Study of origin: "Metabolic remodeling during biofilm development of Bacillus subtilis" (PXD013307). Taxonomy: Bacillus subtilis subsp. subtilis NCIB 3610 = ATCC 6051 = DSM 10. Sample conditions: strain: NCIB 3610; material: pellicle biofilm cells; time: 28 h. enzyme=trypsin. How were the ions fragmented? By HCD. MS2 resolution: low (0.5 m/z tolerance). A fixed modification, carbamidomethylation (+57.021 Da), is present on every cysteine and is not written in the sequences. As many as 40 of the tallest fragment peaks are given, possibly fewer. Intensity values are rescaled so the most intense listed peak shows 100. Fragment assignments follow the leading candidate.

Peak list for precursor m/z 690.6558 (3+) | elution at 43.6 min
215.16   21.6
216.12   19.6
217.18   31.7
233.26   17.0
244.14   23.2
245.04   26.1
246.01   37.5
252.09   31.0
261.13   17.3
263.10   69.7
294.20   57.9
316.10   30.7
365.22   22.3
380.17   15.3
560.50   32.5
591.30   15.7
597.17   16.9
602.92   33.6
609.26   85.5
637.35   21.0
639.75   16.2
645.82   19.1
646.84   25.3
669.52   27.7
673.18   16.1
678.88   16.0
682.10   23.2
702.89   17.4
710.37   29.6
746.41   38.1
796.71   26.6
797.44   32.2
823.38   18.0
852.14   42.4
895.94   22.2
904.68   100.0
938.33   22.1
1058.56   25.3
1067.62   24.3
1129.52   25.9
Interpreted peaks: 294.20 = y2; 365.22 = y3; 609.26 = y5; 710.37 = y6; 823.38 = y7; 1067.62 = y9; 602.92 = y10²⁺; 702.89 = y12²⁺; 746.41 = y13²⁺; 796.71 = y14²⁺; 904.68 = y16²⁺; 263.10 = b2; 591.30 = y5-H2O; 637.35 = y11-H2O²⁺; 245.04 = b2-H2O; 895.94 = y16-NH3²⁺ or y16-H2O²⁺
Suggested sequence: DM(ox)SQTSLSHEDITPFAFK (confidence 0.50) / DM(ox)SQTSISHEDITPFAFK (confidence 0.50)